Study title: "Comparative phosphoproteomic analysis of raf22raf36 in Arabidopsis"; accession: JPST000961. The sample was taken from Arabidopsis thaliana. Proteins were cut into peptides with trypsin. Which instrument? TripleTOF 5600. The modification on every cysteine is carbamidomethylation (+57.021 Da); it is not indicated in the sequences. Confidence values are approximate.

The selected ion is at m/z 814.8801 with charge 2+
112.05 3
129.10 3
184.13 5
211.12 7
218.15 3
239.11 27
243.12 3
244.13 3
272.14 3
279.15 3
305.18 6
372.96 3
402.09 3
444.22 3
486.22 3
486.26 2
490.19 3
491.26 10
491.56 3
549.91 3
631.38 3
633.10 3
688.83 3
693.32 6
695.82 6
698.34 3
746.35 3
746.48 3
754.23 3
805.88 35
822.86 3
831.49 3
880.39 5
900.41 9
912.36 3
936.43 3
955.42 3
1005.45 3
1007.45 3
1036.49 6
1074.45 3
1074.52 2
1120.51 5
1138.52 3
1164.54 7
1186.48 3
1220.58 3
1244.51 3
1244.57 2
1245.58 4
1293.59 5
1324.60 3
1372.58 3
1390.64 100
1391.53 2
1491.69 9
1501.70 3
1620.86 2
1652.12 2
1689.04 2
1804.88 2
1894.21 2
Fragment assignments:
- 218.15: y2+ +AK
- 305.18: y3+ +S
- 491.26: y4+ +W
- 693.32: y6+ +SD
- 1036.49: y9+ +TLE
- 1164.54: y11+ +GA
- 1293.59: y12+ +E
- 1390.64: y13+ +P
- 695.82: y13++
- 1491.69: y14+ +T
- 746.35: y14++
- 936.43: b9+
- 1138.52: b11+ +SD
- 1324.60: b12+ +W
- 129.10: y1-H2O+
- 1005.45: b10-H2O+
- 1120.51: b11-H2O+
- 211.12: a2+
- 805.88: p-H2O++
Sequences that fit:
  HTPEGATLESDWSAK	confident
Elemental formula: C70H105N19O26
Precursor error: -1.3 ppm
Share of listed intensity explained: 58%
Cleavages seen: 9 of 14
Stretches of unproven order: G5-A6, T7-E9, S10-D11, A14-K15